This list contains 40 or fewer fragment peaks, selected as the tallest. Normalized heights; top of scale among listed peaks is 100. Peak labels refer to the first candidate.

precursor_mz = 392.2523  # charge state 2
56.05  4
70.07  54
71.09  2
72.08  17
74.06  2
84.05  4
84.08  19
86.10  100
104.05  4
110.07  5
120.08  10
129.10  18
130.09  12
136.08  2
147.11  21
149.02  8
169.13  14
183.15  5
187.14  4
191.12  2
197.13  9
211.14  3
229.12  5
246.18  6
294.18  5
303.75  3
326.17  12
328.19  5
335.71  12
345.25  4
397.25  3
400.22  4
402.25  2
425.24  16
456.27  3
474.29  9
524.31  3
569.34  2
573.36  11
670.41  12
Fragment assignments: [(147.11, "y1 +K"), (246.18, "y2 +V"), (345.25, "y3 +V"), (474.29, "y4 +E"), (573.36, "y5 +V"), (670.41, "y6 +P"), (335.71, "y6^2"), (211.14, "b2 +LP"), (129.10, "y1-H2O"), (130.09, "y1-NH3"), (183.15, "a2"), (169.13, "int. PV-CO"), (197.13, "int. PV"), (229.12, "int. VE"), (326.17, "int. PVE"), (328.19, "int. VEV"), (425.24, "int. PVEV"), (524.31, "int. PVEVV"), (70.07, "immonium P"), (72.08, "immonium V"), (84.05, "immonium E-H2O"), (84.08, "immonium K-NH3"), (86.10, "immonium L/I")]
Suggested sequence: LPVEVVK
Assignment confidence: firm
PTMs: none
Elemental formula: C37H66N8O10
Calculated monoisotopic mass: 782.4902 Da
Precursor mass error: -0.2 ppm
Matched intensity: 85%
Backbone bonds with an ion: 6 of 6
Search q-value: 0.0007
From protein: Ribose-5-phosphate isomerase A (rpiA, A0ABN9YYI8)
Measured neutral mass: 782.490 Da
Order not shown by the fragments: none

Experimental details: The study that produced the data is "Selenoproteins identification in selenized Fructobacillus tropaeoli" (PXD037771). Sample origin: Fructobacillus tropaeoli. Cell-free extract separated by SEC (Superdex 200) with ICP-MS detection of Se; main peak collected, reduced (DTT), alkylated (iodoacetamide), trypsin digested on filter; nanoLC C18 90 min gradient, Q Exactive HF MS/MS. Experimental condition: strain: CRL 2034; material: cell-free extract; medium: MRSf; time: 24 h growth; extract: size-exclusion chromatography selenium peak fraction, trypsin digest. The digest was prepared with trypsin. MS/MS on Q Exactive HF, fragmentation by HCD.